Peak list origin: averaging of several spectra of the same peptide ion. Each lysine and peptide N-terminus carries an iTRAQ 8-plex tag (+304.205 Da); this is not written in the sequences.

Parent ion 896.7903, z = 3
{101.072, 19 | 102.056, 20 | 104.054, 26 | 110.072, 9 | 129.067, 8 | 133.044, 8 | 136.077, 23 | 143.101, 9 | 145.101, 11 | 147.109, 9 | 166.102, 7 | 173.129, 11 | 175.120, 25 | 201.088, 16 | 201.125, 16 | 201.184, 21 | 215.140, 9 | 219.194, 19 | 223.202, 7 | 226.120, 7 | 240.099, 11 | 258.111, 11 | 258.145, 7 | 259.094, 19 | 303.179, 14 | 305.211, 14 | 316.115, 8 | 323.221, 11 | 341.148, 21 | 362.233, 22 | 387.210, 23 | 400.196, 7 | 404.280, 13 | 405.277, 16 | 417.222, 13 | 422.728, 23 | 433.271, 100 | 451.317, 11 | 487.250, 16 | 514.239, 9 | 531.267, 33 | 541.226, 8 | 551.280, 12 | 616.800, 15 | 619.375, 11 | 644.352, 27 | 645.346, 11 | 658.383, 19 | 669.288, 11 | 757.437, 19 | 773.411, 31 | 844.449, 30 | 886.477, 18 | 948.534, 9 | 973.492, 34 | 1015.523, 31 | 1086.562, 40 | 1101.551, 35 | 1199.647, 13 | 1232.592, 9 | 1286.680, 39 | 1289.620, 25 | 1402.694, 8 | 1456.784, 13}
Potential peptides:
1. GAPQDAEQMGISLAEELLNNGAR, very high
PTMs: only the fixed ones
Chemical formula: C105[13C]7H186N33[15N]O40S
Theoretical neutral mass: 2687.3491 Da
Cleavages seen: 20 of 22
Species: Escherichia coli
Order not fixed by the main ion series: P3-Q4, G21-A22
Matched peaks:
b2: 433.271
y10: 1086.562
y12: 1286.680
b8: 1101.551
b7: 973.492
y5: 531.267
y9: 1015.523
b5: 773.411
b6: 844.449
y6: 644.352
immonium M: 104.054
b10: 1289.620
y1: 175.120
b1: 362.233
int(PQD): 341.148
immonium E: 102.056
y7: 757.437
immonium Q: 101.072
int(EE): 259.094
b4: 658.383
y8: 886.477
int(AE): 201.088
int(IS): 201.125
a2: 405.277
cleaved tag: 305.211
y3: 303.179
y14: 1456.784
y4: 417.222
y11: 1199.647
y6 isotope: 645.346
int(PQDAEQ): 669.288
int(EQ-H2O): 240.099
int(EQ): 258.111
int(IS-CO): 173.129
b9: 1232.592
y5-NH3: 514.239
int(PQDAE): 541.226
int(GA): 129.067
int(DAE): 316.115
b11: 1402.694
int(PQ): 226.120
int(GIS): 258.145
y4-NH3: 400.196

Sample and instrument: Sample from Escherichia coli. Which fragmentation method? HCD.